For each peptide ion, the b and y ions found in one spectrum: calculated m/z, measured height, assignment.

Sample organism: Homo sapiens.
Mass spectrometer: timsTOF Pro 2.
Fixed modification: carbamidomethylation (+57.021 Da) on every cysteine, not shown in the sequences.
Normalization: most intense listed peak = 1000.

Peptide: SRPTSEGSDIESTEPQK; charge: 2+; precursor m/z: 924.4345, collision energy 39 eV
372.224   955 (y3+), 658.315   455 (b6+), 689.346   1000 (y6+), 818.389   1000 (y7+), 917.396   455 (b9+)

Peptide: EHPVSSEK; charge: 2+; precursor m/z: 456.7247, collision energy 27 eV
267.109   389 (b2+), 276.155   262 (y2+), 363.187   74 (y3+), 364.162   242 (b3+), 450.219   443 (y4+)
463.230   342 (b4+), 549.288   181 (y5+), 550.262   74 (b5+), 637.294   309 (b6+), 646.341   1000 (y6+)
766.337   215 (b7+)

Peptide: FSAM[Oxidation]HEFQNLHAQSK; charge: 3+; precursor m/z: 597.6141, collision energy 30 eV
234.145   924 (y2+), 342.195   1000 (y6++), 399.217   651 (y7++), 433.241   742 (y4+), 554.729   727 (b9++)
570.299   182 (y5+), 669.831   712 (y11++), 715.320   303 (b12++), 719.282   545 (b6+), 743.349   576 (y12++)
778.867   151 (y13++), 779.349   151 (b13++), 797.426   439 (y7+), 822.383   333 (y14++), 822.865   788 (b14++)
994.409   409 (b8+), 1201.596   182 (y10+)

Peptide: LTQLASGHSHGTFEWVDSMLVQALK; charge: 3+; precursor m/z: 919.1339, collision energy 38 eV
260.197   661 (y2+), 331.234   1000 (y3+), 343.198   484 (b3+), 456.282   903 (b4+), 459.293   194 (y4+)
516.765   952 (b10++), 527.319   339 (b5+), 545.275   952 (b11++), 558.361   403 (y5+), 595.799   936 (b12++)
614.351   194 (b6+), 645.350   613 (y11++), 669.333   791 (b13++), 671.445   532 (y6+), 733.855   774 (b14++)
802.486   419 (y7+), 808.431   887 (b8+), 826.894   597 (b15++), 876.429   903 (b16++), 889.518   903 (y8+)
1004.544   371 (y9+), 1071.526   839 (y19++), 1103.613   210 (y10+), 1115.042   516 (y20++), 1271.131   468 (y23++)

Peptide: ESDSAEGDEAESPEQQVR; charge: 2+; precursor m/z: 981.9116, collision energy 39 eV
419.141   1000 (b4+), 619.221   309 (b6+), 756.400   897 (y6+), 843.432   471 (y7+), 972.474   632 (y8+)
991.349   618 (b10+), 1043.512   323 (y9+)

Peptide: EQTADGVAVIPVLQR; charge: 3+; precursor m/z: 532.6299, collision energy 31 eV
258.108   94 (b2+), 303.178   71 (y2+), 306.695   102 (y5++), 359.156   40 (b3+), 363.237   86 (y6++)
416.262   175 (y3+), 430.193   15 (b4+), 515.330   117 (y4+), 545.220   57 (b5+), 602.242   86 (b6+)
612.383   1000 (y5+), 701.310   105 (b7+), 725.467   234 (y6+), 772.347   135 (b8+), 824.535   115 (y7+)
871.416   22 (b9+), 895.572   80 (y8+)

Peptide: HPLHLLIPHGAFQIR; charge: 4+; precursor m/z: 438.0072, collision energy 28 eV
235.119   795 (b2+), 243.135   269 (b4++), 288.203   551 (y2+), 299.677   1000 (b5++), 348.203   667 (b3+)
356.219   936 (b6++), 414.727   846 (y7++), 416.262   321 (y3+), 461.287   321 (b8++), 463.254   641 (y8++)
485.262   897 (b4+), 563.330   333 (y4+), 598.346   564 (b5+), 634.367   128 (y5+), 691.389   410 (y6+)
711.430   474 (b6+), 824.514   680 (b7+), 828.448   282 (y7+), 925.500   128 (y8+)

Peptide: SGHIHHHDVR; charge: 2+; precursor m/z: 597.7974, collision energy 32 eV
274.187   1000 (y2+), 282.120   479 (b3+), 389.214   281 (y3+), 395.204   231 (b4+), 526.273   413 (y4+)
532.263   83 (b5+), 663.332   504 (y5+), 669.322   248 (b6+), 800.391   380 (y6+), 806.380   165 (b7+)
913.475   355 (y7+), 921.407   347 (b8+)